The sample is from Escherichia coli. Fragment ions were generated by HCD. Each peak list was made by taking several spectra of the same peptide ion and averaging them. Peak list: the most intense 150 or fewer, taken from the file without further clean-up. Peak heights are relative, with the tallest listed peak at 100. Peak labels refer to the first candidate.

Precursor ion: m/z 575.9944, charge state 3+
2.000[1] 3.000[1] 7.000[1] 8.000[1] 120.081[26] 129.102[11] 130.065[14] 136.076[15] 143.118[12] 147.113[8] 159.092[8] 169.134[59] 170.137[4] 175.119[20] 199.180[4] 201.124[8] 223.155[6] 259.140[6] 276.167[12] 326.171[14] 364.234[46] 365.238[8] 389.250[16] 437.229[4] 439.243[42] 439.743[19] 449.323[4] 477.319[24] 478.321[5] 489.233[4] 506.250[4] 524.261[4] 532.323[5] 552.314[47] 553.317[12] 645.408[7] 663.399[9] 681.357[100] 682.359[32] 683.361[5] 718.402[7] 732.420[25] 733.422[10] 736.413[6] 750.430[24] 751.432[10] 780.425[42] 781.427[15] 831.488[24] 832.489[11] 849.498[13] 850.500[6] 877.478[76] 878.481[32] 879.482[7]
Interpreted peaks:
y1 +R	175.119
y2 +T	276.167
y3 +L	389.250
y4 +Y	552.314
y5 +E	681.357
y6 +V	780.425
y7 +P	877.478
y7++	439.243
b3 +LIH	364.234
b4 +I	477.319
b5 +W	663.399
b6 +S	750.430
b7 +V	849.498
y2-NH3	259.140
b6-H2O	732.420
b7-H2O	831.488
a2	199.180
a4	449.323
internal PVE	326.171
internal HIW	437.229
internal PVEY	489.233
internal HIWS	524.261
immonium Y	136.076
immonium W	159.092
b3 isotope	365.238
y7++ isotope	439.743
b4 isotope	478.321
y4 isotope	553.317
y5 isotope	682.359
y5 2nd isotope	683.361
b6-H2O isotope	733.422
b6 isotope	751.432
y6 isotope	781.427
b7-H2O isotope	832.489
b7 isotope	850.500
y7 isotope	878.481
y7 2nd isotope	879.482
Top hit: LIHIWSVPVEYLTR
Estimated probability: 0.99
Other contenders: -
Modified residues: none | Molecular formula: C83H128N20O20 | Explained intensity: 81% | Bond coverage: 11 of 13 | From protein: Respiratory nitrate reductase 1 gamma chain (narI, P11350) | Residues the ladder does not order: L1-H3